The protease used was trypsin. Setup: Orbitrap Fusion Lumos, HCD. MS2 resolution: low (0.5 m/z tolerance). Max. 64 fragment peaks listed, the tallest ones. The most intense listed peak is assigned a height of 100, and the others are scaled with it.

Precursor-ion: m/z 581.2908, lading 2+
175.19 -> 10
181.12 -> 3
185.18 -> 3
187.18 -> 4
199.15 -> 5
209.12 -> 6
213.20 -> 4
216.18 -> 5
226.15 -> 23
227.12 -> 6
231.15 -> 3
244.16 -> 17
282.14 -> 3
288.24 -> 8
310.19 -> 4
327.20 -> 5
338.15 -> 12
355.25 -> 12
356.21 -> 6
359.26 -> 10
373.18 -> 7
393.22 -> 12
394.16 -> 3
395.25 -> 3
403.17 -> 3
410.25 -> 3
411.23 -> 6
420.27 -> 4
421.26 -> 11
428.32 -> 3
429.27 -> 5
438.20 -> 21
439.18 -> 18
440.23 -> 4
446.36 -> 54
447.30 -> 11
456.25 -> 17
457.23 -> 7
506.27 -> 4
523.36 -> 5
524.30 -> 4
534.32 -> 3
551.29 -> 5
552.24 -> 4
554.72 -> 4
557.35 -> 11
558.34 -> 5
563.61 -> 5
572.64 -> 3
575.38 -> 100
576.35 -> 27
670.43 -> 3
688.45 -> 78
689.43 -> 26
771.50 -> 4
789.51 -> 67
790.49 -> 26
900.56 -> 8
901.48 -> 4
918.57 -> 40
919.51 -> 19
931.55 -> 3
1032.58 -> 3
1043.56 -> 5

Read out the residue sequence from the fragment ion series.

Precursor: m/z 581.2908; charge: 2+; neutral mass: 1160.567 Da.

y ions read from the C-terminal end; the starting point is water plus a proton (19.018):
y1 175.19: +156.17 = R
y2 288.24: +113.05 = L/I
y3 359.26: +71.02 = A
y4 446.36: +87.10 = S
y5 575.38: +129.02 = E
y6 688.45: +113.07 = L/I
y7 789.51: +101.06 = T
y8 918.57: +129.06 = E
y9 1032.58: +114.01 = N
MH+ minus the last y ion: 128.99 = E

Starting from a proton (1.007), the b series reads from the N-terminus:
b2 244.16: +243.15 = a gap that may be D + K/Q, or E + N, or G + W, or R + S (this step gives no order)
b3 373.18: +129.02 = E

The sequence assigned to this spectrum is ENETLESALR, and its computed mass is 1160.567 Da. Caveat: nothing in these steps tells L from I.

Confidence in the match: almost certain
Annotated peaks: 175.19 y1; 216.18 a2; 226.15 b2-H2O; 244.16 b2; 288.24 y2; 355.25 b3-H2O; 359.26 y3; 373.18 b3; 395.25 y7++; 428.32 y4-H2O; 429.27 y4-NH3; 446.36 y4; 447.30 y4 isotope; 456.25 b4-H2O; 557.35 y5-H2O; 575.38 y5; 576.35 y5 isotope; 670.43 y6-H2O; 688.45 y6; 689.43 y6 isotope; 771.50 y7-H2O; 789.51 y7; 790.49 y7 isotope; 900.56 y8-H2O; 918.57 y8; 919.51 y8 isotope; 1032.58 y9